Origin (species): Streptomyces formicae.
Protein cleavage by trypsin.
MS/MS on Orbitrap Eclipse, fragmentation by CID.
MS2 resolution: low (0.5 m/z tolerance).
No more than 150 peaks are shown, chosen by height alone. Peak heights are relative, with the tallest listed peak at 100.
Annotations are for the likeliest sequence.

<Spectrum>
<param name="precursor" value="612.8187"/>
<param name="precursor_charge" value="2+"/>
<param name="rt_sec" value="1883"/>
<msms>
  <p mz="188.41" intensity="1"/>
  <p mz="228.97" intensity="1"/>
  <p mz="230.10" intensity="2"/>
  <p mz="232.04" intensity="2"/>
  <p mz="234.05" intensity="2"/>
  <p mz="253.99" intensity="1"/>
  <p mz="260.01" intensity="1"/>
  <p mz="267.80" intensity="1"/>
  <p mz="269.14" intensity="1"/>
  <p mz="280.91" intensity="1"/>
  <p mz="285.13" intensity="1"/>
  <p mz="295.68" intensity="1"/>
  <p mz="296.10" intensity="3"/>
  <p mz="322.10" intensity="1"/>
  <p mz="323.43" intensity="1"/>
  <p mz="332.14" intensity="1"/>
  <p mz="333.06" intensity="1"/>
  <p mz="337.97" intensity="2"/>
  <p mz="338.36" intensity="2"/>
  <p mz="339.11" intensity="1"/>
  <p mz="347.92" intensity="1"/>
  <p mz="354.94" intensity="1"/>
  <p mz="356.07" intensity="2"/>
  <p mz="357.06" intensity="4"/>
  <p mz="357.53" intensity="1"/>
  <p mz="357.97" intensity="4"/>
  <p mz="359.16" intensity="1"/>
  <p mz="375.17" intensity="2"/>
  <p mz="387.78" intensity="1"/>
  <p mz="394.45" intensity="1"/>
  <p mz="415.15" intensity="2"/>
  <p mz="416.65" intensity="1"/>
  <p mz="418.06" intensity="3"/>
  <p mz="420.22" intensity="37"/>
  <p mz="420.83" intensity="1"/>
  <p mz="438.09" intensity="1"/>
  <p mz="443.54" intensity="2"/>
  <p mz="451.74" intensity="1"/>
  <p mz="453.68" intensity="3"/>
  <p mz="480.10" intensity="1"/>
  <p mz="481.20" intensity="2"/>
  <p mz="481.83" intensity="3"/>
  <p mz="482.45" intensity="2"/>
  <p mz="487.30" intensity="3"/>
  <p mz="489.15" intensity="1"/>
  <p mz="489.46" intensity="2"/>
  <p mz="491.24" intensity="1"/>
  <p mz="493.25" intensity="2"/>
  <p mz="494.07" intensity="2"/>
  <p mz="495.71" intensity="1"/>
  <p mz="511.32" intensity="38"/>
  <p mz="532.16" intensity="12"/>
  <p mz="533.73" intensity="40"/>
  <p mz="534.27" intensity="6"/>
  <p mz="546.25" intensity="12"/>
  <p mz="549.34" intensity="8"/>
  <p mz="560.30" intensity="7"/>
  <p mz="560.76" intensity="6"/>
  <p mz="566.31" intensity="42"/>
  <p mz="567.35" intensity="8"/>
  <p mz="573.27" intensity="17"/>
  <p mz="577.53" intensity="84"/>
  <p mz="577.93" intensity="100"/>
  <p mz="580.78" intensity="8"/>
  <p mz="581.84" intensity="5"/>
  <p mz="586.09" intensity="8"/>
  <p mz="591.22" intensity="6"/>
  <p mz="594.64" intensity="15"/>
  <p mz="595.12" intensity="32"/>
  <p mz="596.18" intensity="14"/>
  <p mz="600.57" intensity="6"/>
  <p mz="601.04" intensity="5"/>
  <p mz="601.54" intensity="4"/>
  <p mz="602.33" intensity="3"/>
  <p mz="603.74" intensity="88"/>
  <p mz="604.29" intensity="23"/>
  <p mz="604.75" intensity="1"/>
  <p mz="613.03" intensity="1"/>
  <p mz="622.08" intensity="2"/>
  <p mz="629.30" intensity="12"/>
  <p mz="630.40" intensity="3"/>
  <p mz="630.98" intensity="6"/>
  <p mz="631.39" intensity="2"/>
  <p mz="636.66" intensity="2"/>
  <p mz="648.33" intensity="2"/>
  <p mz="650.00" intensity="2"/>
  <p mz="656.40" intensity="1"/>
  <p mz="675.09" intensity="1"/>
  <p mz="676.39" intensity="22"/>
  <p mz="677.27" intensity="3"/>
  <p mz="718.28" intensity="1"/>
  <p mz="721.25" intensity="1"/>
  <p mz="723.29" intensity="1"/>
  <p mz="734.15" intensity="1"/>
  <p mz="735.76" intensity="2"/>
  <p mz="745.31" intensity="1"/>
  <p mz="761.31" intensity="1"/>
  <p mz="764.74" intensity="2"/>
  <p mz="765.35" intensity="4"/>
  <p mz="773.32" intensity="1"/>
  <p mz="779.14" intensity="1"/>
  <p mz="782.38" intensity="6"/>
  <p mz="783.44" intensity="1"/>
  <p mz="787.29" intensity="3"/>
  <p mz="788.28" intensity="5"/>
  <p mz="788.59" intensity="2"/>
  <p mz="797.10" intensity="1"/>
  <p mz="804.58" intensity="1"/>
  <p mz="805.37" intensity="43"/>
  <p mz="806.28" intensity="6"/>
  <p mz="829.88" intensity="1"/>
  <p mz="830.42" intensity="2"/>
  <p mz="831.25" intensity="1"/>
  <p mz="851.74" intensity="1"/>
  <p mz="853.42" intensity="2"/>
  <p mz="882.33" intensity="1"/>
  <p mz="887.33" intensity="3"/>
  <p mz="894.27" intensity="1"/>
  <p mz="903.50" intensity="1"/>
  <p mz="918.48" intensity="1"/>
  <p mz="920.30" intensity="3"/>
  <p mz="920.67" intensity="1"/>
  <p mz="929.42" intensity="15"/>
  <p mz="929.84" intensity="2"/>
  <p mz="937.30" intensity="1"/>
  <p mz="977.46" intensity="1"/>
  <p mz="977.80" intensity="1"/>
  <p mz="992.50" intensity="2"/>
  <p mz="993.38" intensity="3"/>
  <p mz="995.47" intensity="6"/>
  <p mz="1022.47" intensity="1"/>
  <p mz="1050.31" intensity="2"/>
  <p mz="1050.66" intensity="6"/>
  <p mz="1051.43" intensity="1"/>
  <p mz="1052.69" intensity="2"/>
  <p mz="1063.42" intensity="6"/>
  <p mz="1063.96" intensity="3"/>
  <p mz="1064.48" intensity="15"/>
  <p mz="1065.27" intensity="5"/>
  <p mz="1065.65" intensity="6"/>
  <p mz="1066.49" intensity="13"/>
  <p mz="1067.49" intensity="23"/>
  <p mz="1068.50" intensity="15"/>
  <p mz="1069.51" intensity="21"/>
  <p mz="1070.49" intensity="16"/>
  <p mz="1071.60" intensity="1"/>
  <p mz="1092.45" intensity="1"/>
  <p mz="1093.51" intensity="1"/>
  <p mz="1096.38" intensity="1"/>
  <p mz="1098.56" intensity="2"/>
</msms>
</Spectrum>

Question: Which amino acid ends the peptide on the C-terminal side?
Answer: R = arginine.

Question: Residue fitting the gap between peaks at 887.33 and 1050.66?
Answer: The residue matching the gap of 163.33 is tyrosine (Y), residue mass 163.06.

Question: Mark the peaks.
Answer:
  338.36 y2+
  420.22 b1+
  532.16 y5-NH3+
  549.34 y5+
  603.74 p-H2O++
  676.39 b3+
  788.28 y7-NH3+
  805.37 y7+
  806.28 y7+ isotope
  887.33 b6+
  1050.66 b7+

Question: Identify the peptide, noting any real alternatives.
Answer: (tmtpro)-DQQPGGYR
ID confidence: near certain

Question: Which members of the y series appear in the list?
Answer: y2, y5 and y7.

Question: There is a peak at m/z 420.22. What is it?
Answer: The annotation at m/z 420.22 is b1+, which stands for the first residue (D), charge 1+.

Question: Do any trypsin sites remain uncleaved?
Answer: None present.